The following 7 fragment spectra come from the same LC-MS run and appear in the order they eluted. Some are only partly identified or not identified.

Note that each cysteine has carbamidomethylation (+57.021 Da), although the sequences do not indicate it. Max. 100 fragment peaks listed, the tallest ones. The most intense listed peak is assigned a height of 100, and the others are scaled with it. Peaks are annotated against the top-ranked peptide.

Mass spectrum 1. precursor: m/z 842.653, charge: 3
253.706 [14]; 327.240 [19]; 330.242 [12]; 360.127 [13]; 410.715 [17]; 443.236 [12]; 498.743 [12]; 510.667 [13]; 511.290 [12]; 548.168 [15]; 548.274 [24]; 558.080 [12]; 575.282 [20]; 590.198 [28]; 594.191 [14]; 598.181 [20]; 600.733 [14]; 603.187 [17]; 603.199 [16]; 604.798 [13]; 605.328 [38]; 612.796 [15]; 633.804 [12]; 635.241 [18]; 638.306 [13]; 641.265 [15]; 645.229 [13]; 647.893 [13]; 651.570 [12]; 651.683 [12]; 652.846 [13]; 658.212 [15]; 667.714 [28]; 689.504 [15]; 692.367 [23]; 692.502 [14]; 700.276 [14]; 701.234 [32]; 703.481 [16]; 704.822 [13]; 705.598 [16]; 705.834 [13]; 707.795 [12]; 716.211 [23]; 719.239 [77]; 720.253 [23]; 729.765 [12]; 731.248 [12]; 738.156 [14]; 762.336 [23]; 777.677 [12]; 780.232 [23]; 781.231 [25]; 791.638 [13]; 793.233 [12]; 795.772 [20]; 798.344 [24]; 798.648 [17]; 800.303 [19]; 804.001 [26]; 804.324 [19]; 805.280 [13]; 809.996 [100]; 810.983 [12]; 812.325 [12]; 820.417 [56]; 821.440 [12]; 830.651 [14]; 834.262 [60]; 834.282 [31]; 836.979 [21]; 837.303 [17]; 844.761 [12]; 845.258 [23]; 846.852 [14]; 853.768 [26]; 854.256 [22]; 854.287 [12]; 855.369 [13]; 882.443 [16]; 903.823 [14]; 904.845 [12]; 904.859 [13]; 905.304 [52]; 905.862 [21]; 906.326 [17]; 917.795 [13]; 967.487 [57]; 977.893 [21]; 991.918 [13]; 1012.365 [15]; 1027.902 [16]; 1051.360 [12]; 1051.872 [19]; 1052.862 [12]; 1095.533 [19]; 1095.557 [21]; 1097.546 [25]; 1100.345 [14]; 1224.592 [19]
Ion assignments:
590.198	y4
719.239	y5 +E
360.127	y5²⁺
834.262	y6 +D
905.304	y7 +A
510.667	y8²⁺ +D
651.683	y10²⁺ +S[+79.9663]D
716.211	y11²⁺ +E
780.232	y12²⁺ +Q
853.768	y13²⁺ +F
917.795	y14²⁺ +Q
1100.345	y17²⁺ +DYS
327.240	b3 +KVV
605.328	b5 +DY
692.367	b6 +S
820.417	b7 +Q
410.715	b7²⁺
967.487	b8 +F
1095.557	b9 +Q
548.274	b9²⁺
1224.592	b10 +E
612.796	b10²⁺
846.852	b14²⁺
701.234	y5-H2O
731.248	y12-H3PO4²⁺
844.761	y13-H2O²⁺
845.258	y13-NH3²⁺
1051.360	y17-H3PO4²⁺
704.822	b12-H3PO4²⁺
762.336	b13-H3PO4²⁺
855.369	b15-H3PO4²⁺
809.996	prec-H3PO4³⁺
836.979	prec-NH3³⁺
Proposed peptide: KVVDYSQFQES[+79.9663]DDADEDY[+79.9663]GR - 99%
Formula: C100H146N26O47P2 | Calculated mass: 2524.9309 Da | Bond coverage: 12 of 19 | Taxon: Homo sapiens

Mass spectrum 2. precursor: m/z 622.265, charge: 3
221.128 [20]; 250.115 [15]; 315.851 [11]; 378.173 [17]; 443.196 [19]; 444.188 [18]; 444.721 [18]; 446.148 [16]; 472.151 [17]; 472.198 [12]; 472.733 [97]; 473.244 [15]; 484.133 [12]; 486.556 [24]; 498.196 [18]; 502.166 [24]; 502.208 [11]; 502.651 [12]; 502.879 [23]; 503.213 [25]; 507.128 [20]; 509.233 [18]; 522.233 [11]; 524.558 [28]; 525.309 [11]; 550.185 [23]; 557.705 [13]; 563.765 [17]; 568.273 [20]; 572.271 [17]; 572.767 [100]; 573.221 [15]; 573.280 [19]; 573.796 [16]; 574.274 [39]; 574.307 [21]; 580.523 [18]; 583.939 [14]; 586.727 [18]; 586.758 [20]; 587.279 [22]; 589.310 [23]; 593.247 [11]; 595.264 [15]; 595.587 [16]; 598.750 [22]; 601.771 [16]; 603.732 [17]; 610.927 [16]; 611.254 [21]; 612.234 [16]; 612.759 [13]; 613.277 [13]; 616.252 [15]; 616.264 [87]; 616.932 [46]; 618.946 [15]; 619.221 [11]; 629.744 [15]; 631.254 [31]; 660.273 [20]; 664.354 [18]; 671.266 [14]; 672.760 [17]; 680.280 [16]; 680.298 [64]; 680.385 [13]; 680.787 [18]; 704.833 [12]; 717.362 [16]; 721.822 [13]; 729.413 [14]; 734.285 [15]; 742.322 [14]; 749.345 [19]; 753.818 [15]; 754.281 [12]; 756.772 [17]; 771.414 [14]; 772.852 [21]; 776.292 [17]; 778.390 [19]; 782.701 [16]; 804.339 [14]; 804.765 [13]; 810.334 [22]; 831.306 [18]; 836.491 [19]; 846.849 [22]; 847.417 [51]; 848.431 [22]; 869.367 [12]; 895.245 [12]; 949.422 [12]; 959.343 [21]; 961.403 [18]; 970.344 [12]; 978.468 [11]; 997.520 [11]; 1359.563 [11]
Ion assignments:
525.309	y5
444.721	y8²⁺ +M[+15.9949]ES
509.233	y9²⁺ +E
1359.563	y11 +VY[+79.9663]
680.280	y11²⁺
753.818	y12²⁺ +F
502.879	y12³⁺
804.339	y13²⁺ +T
671.266	y11-H2O²⁺
587.279	b5-H2O
831.306	b6-NH3
959.343	b7-H2O
616.264	prec-H2O³⁺
503.213	y12³⁺ isotope
680.787	y11²⁺ isotope
Proposed peptide: QETFVY[+79.9663]EM[+15.9949]ESHAIGK - 85%
Formula: C78H118N19O30PS | Calculated mass: 1863.7750 Da | Bond coverage: 6 of 14 | Taxon: Homo sapiens

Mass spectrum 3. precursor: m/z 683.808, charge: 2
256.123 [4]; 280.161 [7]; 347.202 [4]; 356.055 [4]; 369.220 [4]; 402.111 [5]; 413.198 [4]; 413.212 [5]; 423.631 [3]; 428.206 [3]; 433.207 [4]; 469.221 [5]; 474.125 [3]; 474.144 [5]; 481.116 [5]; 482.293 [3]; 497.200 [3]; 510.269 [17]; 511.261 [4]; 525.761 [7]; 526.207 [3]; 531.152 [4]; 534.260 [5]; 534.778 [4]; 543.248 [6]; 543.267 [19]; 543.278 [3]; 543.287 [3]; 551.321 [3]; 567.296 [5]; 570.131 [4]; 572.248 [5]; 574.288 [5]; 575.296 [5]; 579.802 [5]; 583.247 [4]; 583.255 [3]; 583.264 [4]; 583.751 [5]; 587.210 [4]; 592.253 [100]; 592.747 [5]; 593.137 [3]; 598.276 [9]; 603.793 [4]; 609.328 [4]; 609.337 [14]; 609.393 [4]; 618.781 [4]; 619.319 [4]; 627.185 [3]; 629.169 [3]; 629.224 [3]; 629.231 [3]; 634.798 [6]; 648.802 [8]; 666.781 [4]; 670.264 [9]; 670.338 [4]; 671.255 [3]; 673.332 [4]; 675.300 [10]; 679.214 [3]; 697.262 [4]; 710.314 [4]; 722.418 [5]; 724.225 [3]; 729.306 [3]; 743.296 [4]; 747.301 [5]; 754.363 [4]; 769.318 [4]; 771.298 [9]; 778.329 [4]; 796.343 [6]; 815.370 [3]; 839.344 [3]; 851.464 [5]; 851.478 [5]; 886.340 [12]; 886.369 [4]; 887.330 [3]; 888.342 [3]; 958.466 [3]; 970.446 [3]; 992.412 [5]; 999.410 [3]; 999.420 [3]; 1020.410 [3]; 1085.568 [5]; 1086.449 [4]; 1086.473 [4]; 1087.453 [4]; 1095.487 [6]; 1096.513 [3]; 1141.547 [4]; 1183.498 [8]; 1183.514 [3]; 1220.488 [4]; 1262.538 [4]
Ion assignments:
347.202	y3 +TAR
510.269	y4 +Y
609.337	y5 +V
722.418	y6 +L
851.464	y7 +E
598.276	y9²⁺ +TY[+79.9663]
1020.410	b8
627.185	b5-H2O
839.344	b7-H2O
992.412	a8
675.300	prec-NH3²⁺
Proposed peptide: NGTY[+79.9663]ELVYTAR - 85%
Formula: C57H88N15O22P | Calculated mass: 1365.5966 Da | Bond coverage: 6 of 10 | Taxon: Homo sapiens

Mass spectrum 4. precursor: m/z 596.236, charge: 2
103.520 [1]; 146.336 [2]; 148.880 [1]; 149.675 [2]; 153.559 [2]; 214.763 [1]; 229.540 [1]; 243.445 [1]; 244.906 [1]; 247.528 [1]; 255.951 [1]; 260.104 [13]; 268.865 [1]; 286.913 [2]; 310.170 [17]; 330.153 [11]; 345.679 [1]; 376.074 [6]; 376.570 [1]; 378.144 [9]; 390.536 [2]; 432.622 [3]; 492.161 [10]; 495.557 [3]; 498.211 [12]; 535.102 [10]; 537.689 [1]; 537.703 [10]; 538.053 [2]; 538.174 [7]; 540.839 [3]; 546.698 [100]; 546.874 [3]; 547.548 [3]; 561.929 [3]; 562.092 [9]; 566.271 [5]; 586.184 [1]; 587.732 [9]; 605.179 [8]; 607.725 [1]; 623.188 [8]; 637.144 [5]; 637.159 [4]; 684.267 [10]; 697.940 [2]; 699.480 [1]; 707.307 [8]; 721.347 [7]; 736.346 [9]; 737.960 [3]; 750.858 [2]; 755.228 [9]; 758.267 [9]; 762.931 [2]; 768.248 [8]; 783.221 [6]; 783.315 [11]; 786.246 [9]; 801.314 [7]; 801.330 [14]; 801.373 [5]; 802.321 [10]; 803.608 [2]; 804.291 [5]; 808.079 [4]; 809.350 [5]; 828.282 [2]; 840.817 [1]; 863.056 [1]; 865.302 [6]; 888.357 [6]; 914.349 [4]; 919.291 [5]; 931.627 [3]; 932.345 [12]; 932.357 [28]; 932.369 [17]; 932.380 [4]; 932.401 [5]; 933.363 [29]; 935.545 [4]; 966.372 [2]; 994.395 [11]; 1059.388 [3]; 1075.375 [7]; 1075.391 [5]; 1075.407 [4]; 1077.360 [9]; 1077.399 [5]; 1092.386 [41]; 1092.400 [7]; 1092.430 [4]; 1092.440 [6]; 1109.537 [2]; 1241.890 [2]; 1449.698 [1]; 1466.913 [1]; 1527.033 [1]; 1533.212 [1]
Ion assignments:
801.330	y5
932.357	y6 +M
1092.400	y7 +C
546.698	y7²⁺
260.104	b2 +VC
783.315	y5-H2O
914.349	y6-H2O
1075.375	y7-NH3
537.689	y7-H2O²⁺
587.732	prec-NH3²⁺
535.102	internal-CMY[+79.9663]
623.188	internal-MY[+79.9663]FT
Proposed peptide: VCMY[+79.9663]FTYK - 70% / VCMYFTY[+79.9663]K - 15%
Taxon: Homo sapiens

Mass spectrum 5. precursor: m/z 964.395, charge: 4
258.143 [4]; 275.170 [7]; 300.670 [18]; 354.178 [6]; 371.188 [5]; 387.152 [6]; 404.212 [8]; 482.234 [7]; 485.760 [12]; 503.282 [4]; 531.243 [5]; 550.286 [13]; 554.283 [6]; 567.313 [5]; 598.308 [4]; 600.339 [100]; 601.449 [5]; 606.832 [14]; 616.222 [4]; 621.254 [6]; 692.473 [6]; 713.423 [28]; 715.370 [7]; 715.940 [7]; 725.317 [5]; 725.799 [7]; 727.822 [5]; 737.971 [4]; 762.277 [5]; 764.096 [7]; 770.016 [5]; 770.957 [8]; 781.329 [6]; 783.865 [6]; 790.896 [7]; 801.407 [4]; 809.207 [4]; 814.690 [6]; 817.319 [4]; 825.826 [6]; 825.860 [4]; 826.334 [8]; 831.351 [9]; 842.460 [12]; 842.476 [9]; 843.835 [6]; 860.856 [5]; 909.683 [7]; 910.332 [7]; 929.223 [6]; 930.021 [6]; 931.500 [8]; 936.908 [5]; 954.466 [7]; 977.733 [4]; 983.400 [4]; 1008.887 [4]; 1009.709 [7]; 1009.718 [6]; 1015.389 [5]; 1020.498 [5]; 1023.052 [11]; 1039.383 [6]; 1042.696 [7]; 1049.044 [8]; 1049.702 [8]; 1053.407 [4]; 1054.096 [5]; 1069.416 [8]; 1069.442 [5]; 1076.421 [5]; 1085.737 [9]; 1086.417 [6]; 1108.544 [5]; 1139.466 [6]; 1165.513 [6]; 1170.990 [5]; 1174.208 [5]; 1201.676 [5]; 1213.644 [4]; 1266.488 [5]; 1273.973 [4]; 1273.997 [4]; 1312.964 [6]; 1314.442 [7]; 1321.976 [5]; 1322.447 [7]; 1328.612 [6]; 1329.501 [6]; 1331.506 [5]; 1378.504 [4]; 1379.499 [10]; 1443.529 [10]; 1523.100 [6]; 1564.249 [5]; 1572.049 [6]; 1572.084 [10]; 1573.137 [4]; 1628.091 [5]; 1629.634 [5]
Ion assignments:
275.170	y2 +QK
404.212	y3 +E
503.282	y4 +V
600.339	y5 +P
300.670	y5²⁺
713.423	y6 +I
842.460	y7 +E
485.760	y8²⁺ +Q
550.286	y9²⁺ +E
606.832	y10²⁺ +I
860.856	b16²⁺
1321.976	b23²⁺
1378.504	b24²⁺ +I
1628.091	b28²⁺
258.143	y2-NH3
598.308	y10-NH3²⁺
1015.389	y16-H2O²⁺
1312.964	b23-H2O²⁺
1329.501	b24-H3PO4²⁺
387.152	internal-EQE
Proposed peptide: NGFPHPEPDCNPSEAASEES[+79.9663]NS[+79.9663]EIEQEIPVEQK - 25% / NGFPHPEPDCNPSEAAS[+79.9663]EES[+79.9663]NSEIEQEIPVEQK - 20% / NGFPHPEPDCNPSEAAS[+79.9663]EESNS[+79.9663]EIEQEIPVEQK - 20% / NGFPHPEPDCNPS[+79.9663]EAAS[+79.9663]EESNSEIEQEIPVEQK - 10%

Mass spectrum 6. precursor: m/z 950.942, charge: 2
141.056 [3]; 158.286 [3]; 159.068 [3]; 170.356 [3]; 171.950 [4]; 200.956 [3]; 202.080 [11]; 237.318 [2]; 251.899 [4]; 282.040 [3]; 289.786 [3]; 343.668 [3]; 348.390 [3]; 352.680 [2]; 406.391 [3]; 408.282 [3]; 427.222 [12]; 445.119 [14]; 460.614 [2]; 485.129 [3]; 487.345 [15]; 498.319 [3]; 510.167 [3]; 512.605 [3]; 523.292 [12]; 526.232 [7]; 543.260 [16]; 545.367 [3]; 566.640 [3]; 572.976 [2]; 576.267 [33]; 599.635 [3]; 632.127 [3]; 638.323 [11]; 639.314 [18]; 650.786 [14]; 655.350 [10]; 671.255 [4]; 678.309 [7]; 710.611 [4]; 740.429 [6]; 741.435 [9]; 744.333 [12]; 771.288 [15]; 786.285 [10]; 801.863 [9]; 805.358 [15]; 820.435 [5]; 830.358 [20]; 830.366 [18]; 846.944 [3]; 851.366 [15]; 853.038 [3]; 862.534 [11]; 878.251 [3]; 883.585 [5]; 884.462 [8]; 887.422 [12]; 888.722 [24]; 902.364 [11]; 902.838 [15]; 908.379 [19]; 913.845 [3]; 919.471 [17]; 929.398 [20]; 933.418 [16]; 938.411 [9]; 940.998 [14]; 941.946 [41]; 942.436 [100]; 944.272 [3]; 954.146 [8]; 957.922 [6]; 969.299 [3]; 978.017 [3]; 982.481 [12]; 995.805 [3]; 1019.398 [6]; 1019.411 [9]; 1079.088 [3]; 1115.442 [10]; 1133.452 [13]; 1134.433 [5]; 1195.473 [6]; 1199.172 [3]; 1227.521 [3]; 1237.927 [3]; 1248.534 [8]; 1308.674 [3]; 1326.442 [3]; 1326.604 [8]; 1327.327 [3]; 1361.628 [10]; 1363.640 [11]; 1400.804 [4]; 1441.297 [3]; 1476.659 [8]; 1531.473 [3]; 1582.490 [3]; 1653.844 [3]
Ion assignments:
576.267	y5
1019.411	y8 +SY[+79.9663]I
1133.452	y9 +N
801.863	y13²⁺
830.366	y14²⁺ +G
427.222	b4
655.350	b6 +DL
1115.442	y9-H2O
638.323	b6-NH3
941.946	prec-H2O²⁺
942.436	prec-NH3²⁺
Proposed peptide: QLGQDLLNSY[+79.9663]IENEGK - 75% / QLGQDLLNS[+79.9663]YIENEGK - 15%
Taxon: Homo sapiens

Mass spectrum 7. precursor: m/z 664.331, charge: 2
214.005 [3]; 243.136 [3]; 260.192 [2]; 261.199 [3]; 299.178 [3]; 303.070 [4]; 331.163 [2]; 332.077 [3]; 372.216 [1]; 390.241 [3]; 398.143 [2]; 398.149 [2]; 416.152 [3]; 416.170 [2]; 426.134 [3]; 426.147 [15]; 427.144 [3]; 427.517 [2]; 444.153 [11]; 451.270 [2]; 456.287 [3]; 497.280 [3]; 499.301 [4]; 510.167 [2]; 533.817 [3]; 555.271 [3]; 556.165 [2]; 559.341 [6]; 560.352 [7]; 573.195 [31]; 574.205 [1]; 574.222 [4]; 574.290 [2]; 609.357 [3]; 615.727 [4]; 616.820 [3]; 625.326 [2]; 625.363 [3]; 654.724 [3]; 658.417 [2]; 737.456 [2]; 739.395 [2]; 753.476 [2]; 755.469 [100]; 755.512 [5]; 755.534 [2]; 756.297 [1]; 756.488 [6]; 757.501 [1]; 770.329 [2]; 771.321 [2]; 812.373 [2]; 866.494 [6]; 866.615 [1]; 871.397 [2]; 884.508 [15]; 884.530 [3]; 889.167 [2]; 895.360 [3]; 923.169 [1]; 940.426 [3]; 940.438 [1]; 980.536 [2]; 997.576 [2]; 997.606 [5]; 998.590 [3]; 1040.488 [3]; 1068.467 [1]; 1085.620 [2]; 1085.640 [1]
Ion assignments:
260.192	y2 +LK
559.341	y5 +AVE
658.417	y6 +V
755.469	y7 +P
884.508	y8 +E
997.606	y9 +L
499.301	y9²⁺
444.153	b3 +Y[+79.9663]SL
573.195	b4 +E
1068.467	b9
372.216	y3-NH3
737.456	y7-H2O
866.494	y8-H2O
533.817	y10-H2O²⁺
426.147	b3-H2O
303.070	a2
416.152	a3
243.136	internal-LE
609.357	internal-PVAVEL
Proposed peptide: Y[+79.9663]SLEPVAVELK - 99%
Formula: C58H95N12O21P | Calculated mass: 1326.6472 Da | Bond coverage: 6 of 10 | Taxon: Homo sapiens

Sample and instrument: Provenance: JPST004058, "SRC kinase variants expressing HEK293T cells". Biological source: Homo sapiens. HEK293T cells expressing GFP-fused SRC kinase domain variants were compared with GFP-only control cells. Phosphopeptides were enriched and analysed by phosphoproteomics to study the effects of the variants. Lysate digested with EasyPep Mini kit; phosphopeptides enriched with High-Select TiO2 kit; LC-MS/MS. Experimental condition: strain: HEK293T; material: cell lysate; extract: TiO2 phosphopeptide enrichment. Enzyme used for proteolysis: trypsin.